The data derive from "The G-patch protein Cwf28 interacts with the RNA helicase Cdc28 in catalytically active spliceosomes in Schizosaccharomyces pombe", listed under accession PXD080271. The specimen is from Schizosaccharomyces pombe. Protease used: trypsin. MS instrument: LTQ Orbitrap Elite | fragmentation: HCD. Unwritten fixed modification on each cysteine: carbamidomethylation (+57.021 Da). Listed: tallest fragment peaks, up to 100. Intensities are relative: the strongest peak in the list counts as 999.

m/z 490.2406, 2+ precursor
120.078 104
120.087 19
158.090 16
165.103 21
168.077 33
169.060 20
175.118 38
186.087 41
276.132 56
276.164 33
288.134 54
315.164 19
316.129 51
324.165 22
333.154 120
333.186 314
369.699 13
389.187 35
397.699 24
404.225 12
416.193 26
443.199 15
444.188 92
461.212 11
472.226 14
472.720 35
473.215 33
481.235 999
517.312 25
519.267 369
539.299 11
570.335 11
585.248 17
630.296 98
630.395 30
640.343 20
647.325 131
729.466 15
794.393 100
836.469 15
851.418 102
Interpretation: QGFQWGTR
Match probability: 99%
Other possibilities: n/a
Formula: C44H62N14O12 | Mass error: -0.5 ppm | Share of listed intensity explained: 90% | Bond coverage: 7 of 7 | Organism: Schizosaccharomyces pombe | Precursor neutral mass: 978.467 Da | Order not shown by the fragments: none
Fragment matches: 481.235 = prec-H2O(2+), 519.267 = y4, 333.186 = y3, 647.325 = y5, 333.154 = b3, 120.078 = Imm-F, 851.418 = y7, 794.393 = y6, 630.296 = y5-NH3, 444.188 = b4-NH3, 276.132 = internal FQ, 316.129 = b3-NH3, 186.087 = b2, 175.118 = y1, 389.187 = y6-NH3(2+), 276.164 = y2, 168.077 = b2-H2O, 473.215 = internal QWGT, 397.699 = y6(2+), 324.165 = y5(2+), 169.060 = b2-NH3, 315.164 = y5-H2O(2+), 158.090 = a2, 443.199 = b4-H2O, 461.212 = b4